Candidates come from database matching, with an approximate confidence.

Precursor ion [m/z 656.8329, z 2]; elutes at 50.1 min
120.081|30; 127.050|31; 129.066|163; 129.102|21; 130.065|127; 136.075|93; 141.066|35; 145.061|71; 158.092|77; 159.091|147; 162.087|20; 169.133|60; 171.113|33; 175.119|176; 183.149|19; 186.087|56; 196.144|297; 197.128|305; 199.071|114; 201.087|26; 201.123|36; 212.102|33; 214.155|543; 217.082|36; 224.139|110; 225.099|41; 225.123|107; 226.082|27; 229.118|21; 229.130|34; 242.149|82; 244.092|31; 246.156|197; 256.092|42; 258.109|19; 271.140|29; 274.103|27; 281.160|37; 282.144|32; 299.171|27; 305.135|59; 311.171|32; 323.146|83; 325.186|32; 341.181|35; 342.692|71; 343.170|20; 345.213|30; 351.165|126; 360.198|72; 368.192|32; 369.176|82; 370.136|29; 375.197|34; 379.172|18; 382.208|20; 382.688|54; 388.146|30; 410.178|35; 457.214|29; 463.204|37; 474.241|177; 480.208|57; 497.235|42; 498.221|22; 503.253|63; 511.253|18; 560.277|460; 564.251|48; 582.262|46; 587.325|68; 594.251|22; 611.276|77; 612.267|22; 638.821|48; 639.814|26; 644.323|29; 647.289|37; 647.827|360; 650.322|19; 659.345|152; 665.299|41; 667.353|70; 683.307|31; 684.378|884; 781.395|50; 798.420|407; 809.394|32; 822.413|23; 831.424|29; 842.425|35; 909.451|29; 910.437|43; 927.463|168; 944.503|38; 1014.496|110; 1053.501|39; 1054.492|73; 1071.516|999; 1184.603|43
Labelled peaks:
175.119: y1+ +R
246.156: y2+ +A
360.198: y3+ +N
474.241: y4+ +N
587.325: y5+ +L
684.378: y6+ +P
342.692: y6++
798.420: y7+ +N
927.463: y8+ +E
1014.496: y9+ +S
1071.516: y10+ +G
1184.603: y11+ +I
242.149: b2+ +QI
299.171: b3+ +G
158.092: y1-NH3+
229.130: y2-NH3+
343.170: y3-NH3+
457.214: y4-NH3+
667.353: y6-NH3+
781.395: y7-NH3+
909.451: y8-H2O+
910.437: y8-NH3+
1053.501: y10-H2O+
1054.492: y10-NH3+
224.139: b2-H2O+
225.123: b2-NH3+
281.160: b3-H2O+
282.144: b3-NH3+
368.192: b4-H2O+
369.176: b4-NH3+
497.235: b5-H2O+
498.221: b5-NH3+
611.276: b6-H2O+
612.267: b6-NH3+
214.155: a2+
647.827: prec-H2O++
127.050: int. GS-H2O
145.061: int. GS
171.113: int. IG
186.087: int. NA
199.071: int. SE-H2O
212.102: int. NP
217.082: int. SE
226.082: int. EN-H2O
244.092: int. EN
256.092: int. GSE-H2O
274.103: int. GSE
325.186: int. NPL
388.146: int. GSEN
Suggested sequence: QIGSENPLNNAR [99%]
Elemental formula: C53H89N19O20
Precursor error: -1.4 ppm
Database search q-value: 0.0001
From protein: Small ribosomal subunit protein uS5c (AXG93_4346s1010, A0A176WU79)
Precursor neutral mass: 1311.651 Da
Residues whose order the peaks leave open: none

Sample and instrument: The sample was prepared from Marchantia polymorpha. Proteins were subjected to digestion with trypsin. For these measurements the instrument was Orbitrap Exploris 480 and fragmentation was done by HCD.